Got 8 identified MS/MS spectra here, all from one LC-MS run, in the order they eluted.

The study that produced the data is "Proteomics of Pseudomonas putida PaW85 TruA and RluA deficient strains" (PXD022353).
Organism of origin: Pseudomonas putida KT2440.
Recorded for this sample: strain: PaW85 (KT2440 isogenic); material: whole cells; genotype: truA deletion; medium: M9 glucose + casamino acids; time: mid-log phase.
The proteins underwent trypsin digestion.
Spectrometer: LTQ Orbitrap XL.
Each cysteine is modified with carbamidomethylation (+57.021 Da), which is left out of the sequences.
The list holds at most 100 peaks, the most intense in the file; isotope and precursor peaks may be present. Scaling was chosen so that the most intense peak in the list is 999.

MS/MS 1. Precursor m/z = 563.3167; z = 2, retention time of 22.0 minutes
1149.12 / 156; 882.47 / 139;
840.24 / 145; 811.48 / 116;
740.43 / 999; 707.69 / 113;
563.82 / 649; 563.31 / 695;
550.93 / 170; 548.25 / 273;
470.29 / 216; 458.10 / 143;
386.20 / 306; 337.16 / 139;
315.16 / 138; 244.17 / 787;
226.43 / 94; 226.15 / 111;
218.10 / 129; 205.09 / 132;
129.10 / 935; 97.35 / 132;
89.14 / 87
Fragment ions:
244.17  y2
740.43  y7
811.48  y8
470.29  y9^2
315.16  b3
386.20  b4
882.47  b9
129.10  y1-18
226.15  y2-18
563.31  precursor^2
563.82  precursor^2 M+1
Peptide call: ADKAPAKAEPK [probable, 90%]
Precursor mass error: -0.1 ppm; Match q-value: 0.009; Species: Pseudomonas putida; Observed mass: 1124.619 Da; Residues whose order the peaks leave open: A1-D2, P5-E9, P10-K11

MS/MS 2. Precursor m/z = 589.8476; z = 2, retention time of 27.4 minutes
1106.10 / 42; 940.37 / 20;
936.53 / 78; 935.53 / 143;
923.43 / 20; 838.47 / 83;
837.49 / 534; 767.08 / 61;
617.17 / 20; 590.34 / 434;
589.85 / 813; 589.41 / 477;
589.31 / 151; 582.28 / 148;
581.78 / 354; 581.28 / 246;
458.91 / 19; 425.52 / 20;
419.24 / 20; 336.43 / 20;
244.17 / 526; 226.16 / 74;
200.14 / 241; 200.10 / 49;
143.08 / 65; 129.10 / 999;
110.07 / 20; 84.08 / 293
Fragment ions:
244.17  y2
837.49  y8
419.24  y8^2
143.08  b2
935.53  b10
129.10  y1-18
226.16  y2-18
589.85  precursor^2
84.08  immonium K-17
Peptide call: AAAKPKAPAEPK [probable, 90%]
Precursor mass error: -1.1 ppm; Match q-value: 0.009; Species: Pseudomonas putida; Observed mass: 1177.681 Da; Residues whose order the peaks leave open: A3-K4, P5-E10, P11-K12

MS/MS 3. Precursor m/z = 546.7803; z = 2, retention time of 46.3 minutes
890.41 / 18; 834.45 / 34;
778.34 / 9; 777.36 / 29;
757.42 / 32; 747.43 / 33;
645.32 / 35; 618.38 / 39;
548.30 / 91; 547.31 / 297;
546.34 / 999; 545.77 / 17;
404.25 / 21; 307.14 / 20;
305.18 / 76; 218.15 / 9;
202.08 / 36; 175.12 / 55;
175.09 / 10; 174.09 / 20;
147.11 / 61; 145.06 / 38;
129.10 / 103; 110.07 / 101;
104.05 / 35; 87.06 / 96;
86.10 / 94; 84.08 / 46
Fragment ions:
147.11  y1
218.15  y2
305.18  y3
404.25  y4
618.38  y6
747.43  y7
834.45  y8
145.06  b2
129.10  y1-18
84.08  immonium K-17
86.10  immonium L/I
87.06  immonium N
Peptide call: SGNSETLVSAK [secure, 99%]
Precursor mass error: +0.2 ppm; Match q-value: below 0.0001; Species: Pseudomonas putida; Observed mass: 1091.546 Da; Residues whose order the peaks leave open: S1-G2, T6-L7

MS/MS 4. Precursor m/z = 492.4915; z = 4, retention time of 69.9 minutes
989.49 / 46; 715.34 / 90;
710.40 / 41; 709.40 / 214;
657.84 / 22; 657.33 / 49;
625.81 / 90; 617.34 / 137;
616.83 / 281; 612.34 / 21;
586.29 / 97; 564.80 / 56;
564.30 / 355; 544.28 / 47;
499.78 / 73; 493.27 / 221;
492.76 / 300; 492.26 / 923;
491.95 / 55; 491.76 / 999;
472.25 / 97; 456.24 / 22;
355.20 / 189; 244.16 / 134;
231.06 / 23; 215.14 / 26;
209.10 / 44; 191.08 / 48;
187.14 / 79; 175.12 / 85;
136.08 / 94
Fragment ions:
612.34  y6
709.40  y7
355.20  y7^2
472.25  b4
586.29  b5
715.34  b6
710.40  y7 M+1
Peptide call: RLSDNEELDDAPASAHVK [probable, 90%]
Precursor mass error: -1.2 ppm; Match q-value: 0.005; Species: Pseudomonas putida; Observed mass: 1965.937 Da; Residues whose order the peaks leave open: R1-D4, E7-A11, A13-K18

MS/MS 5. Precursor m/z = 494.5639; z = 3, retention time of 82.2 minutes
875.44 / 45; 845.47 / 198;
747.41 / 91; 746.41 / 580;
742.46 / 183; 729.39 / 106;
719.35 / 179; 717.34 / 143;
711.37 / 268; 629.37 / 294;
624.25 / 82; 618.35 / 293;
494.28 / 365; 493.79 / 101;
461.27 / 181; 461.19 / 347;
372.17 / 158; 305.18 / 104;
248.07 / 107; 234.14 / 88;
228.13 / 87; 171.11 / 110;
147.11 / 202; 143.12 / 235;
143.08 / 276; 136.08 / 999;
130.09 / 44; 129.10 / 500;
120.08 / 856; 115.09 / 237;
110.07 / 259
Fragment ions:
147.11  y1
234.14  y2
305.18  y3
461.27  y5
711.37  y7
461.19  b4
624.25  b5
129.10  y1-18
130.09  y1-17
143.12  VA-28 internal
171.11  VA internal
228.13  GVA internal
372.17  AHY internal
110.07  immonium H
120.08  immonium F
136.08  immonium Y
Peptide call: DHAHYFSYGVASK [secure, 99%]
Precursor mass error: -2.5 ppm; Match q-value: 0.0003; Species: Pseudomonas putida; Observed mass: 1480.670 Da; Residues whose order the peaks leave open: D1-H4, S7-Y8, G9-V10

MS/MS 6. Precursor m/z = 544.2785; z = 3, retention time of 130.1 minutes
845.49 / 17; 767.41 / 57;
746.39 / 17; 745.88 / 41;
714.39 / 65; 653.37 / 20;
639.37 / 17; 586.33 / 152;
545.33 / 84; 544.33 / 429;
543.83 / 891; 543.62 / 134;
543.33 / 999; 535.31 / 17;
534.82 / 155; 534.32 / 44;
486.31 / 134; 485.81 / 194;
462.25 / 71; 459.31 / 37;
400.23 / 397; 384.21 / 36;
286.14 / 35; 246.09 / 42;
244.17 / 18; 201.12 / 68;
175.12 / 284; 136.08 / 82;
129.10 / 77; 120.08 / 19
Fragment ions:
175.12  y1
400.23  y3
586.33  y5
714.39  y6
246.09  b2
Peptide call: MNVQTTLEQSVPQR [probable, 90%]
Precursor mass error: -0.5 ppm; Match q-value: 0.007; Species: Pseudomonas putida; Observed mass: 1629.814 Da; Residues whose order the peaks leave open: M1-N2, V3-E8, S10-V11, P12-Q13

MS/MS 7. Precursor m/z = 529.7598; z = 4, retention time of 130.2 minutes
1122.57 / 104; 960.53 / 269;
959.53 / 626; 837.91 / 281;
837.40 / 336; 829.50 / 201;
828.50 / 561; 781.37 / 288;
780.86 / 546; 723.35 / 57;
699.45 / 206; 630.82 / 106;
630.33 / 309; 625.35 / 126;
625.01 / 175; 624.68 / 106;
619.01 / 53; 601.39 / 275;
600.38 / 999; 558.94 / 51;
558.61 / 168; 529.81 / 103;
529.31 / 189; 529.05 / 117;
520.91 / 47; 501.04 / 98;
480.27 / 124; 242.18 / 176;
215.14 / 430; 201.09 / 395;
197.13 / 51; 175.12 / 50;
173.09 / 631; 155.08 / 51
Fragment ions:
175.12  y1
959.53  y8
480.27  y8^2
1122.57  y9
630.33  y10^2
723.35  y12^2
780.86  y13^2
520.91  y13^3
837.40  y14^2
558.61  y14^3
201.09  b2
173.09  a2
558.94  y14^3 M+1
630.82  y10^2 M+1
781.37  y13^2 M+1
837.91  y14^2 M+1
960.53  y8 M+1
Peptide call: AEEILDADHYGLEEVKER [probable, 90%]
Precursor mass error: -0.9 ppm; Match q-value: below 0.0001; Species: Pseudomonas putida; Observed mass: 2115.010 Da; Residues whose order the peaks leave open: A1-E2, E3-I4, A7-D8, G11-E17

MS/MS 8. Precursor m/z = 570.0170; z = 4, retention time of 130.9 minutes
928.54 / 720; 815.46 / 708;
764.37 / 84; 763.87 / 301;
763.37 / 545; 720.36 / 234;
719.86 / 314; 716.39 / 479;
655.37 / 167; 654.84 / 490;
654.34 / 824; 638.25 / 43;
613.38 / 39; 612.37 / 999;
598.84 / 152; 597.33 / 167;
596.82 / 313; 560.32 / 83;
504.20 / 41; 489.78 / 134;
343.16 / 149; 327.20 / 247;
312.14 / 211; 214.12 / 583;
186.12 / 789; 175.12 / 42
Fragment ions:
175.12  y1
560.32  y5
489.78  y8^2
596.82  y10^2
654.34  y11^2
719.86  y12^2
763.37  y13^2
504.20  b5
597.33  y10^2 M+1
654.84  y11^2 M+1
720.36  y12^2 M+1
763.87  y13^2 M+1
764.37  y13^2 M+2
Peptide call: GGHHDFTSMDVDRYVGSQLR [probable, 90%]
Precursor mass error: -0.2 ppm; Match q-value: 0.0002; Species: Pseudomonas putida; Observed mass: 2276.039 Da; Residues whose order the peaks leave open: G1-D5, F6-T7, V11-D12, R13-V15, G16-L19